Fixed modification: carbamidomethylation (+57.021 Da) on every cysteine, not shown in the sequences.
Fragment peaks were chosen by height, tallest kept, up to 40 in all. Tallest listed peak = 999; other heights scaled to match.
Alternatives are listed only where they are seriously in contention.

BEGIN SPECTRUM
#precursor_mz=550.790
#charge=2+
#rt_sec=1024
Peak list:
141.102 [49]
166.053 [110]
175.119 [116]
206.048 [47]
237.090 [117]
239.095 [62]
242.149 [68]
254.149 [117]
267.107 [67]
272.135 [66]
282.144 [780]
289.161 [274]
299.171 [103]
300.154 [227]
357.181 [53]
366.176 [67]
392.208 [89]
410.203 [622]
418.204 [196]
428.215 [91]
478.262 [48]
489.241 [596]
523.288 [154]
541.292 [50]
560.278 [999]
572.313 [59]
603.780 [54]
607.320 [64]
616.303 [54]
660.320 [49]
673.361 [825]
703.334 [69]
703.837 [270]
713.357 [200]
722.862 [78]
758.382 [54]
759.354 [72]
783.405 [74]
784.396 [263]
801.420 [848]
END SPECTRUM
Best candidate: [+42.0106]-EKQLAAENR
Est. probability: 0.99
Molecular formula: C45H77N15O17 | Monoisotopic mass: 1099.5622 Da | Matched intensity: 77% | Order taken from the database: E1-K2
Ions assigned:
* 175.119 = y1
* 242.149 = internal-QL
* 272.135 = y2-NH3
* 282.144 = b2-H2O
* 289.161 = y2
* 300.154 = b2
* 392.208 = y7-H2O++
* 410.203 = b3-H2O
* 418.204 = y3
* 428.215 = b3
* 489.241 = y4
* 523.288 = b4-H2O
* 541.292 = b4
* 560.278 = y5
* 673.361 = y6
* 783.405 = y7-H2O
* 784.396 = y7-NH3
* 801.420 = y7

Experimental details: The analysed material came from Homo sapiens. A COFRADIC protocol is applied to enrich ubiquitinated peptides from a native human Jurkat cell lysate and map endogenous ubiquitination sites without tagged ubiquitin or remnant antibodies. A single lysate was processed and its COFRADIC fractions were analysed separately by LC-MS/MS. Sample conditions: run type: fraction series; strain: Jurkat; material: cell lysate; extract: ubiquitinated peptides (COFRADIC enrichment); method: Q Exactive. Digest: trypsin. Note that fragmentation was by HCD.